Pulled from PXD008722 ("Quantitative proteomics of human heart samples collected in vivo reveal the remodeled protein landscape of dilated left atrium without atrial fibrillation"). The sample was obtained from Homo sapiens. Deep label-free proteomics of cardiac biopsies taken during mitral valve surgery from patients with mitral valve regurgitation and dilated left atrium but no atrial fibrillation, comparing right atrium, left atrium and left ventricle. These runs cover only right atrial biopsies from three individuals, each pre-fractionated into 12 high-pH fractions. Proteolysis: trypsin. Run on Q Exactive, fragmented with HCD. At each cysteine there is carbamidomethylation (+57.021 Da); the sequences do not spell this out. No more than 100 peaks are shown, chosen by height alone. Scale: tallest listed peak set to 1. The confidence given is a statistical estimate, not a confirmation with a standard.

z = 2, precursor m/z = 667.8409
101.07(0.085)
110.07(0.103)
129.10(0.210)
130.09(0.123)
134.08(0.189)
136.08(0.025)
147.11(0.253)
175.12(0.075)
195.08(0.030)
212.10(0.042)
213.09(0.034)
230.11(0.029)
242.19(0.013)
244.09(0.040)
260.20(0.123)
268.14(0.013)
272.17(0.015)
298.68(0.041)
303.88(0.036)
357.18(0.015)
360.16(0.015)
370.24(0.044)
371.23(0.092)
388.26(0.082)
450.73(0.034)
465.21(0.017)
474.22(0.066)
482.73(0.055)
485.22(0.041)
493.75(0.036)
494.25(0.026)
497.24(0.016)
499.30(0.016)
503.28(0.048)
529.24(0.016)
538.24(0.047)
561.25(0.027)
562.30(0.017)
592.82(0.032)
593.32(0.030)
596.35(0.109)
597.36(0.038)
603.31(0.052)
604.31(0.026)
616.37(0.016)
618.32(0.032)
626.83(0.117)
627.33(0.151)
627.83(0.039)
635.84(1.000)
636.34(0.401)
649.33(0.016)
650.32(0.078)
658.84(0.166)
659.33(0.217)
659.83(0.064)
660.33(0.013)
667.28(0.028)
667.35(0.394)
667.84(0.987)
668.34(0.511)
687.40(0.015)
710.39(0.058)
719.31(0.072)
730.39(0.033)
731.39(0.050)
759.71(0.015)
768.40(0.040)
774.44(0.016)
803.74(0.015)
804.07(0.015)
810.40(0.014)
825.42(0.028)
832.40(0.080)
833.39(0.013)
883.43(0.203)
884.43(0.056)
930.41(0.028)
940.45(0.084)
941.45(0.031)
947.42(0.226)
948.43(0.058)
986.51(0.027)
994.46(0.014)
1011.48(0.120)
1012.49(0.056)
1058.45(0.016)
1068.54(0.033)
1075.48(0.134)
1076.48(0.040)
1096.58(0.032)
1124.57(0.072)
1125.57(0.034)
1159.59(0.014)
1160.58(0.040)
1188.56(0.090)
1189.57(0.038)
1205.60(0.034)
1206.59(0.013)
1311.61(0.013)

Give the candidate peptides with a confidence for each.
QRM(ox)ESALDQLK
Confidence: very strong

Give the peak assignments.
{"147.11": "y1 +K", "260.20": "y2 +L", "388.26": "y3 +Q", "503.28": "y4 +D", "616.37": "y5 +L", "687.40": "y6 +A", "774.44": "y7 +S", "561.25": "b4", "719.31": "b6 +SA", "360.16": "b6(2+)", "832.40": "b7 +L", "947.42": "b8 +D", "474.22": "b8(2+)", "1075.48": "b9 +Q", "538.24": "b9(2+)", "1188.56": "b10 +L", "129.10": "y1-H2O", "130.09": "y1-NH3", "242.19": "y2-H2O", "370.24": "y3-H2O", "371.23": "y3-NH3", "268.14": "b2-NH3", "497.24": "b4-CH4SO", "768.40": "b7-CH4SO", "883.43": "b8-CH4SO", "465.21": "b8-H2O(2+)", "1011.48": "b9-CH4SO", "1058.45": "b9-NH3", "529.24": "b9-H2O(2+)", "1124.57": "b10-CH4SO", "101.07": "a1", "1160.58": "a10", "635.84": "precursor-CH4SO(2+)", "658.84": "precursor-H2O(2+)", "659.33": "precursor-NH3(2+)", "667.84": "precursor(2+)", "357.18": "internal LDQ", "636.34": "precursor-CH4SO(2+) 13C", "659.83": "precursor-NH3(2+) 13C", "660.33": "precursor-NH3(2+) 13C2", "668.34": "precursor(2+) 13C", "884.43": "b8-CH4SO 13C", "948.43": "b8 13C", "1012.49": "b9-CH4SO 13C", "1076.48": "b9 13C", "1125.57": "b10-CH4SO 13C", "1189.57": "b10 13C"}

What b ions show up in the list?
b4, b6, b7, b8, b9 and b10.

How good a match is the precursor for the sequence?
m/z calculated: 667.8403. Resulting error: +0.9 ppm.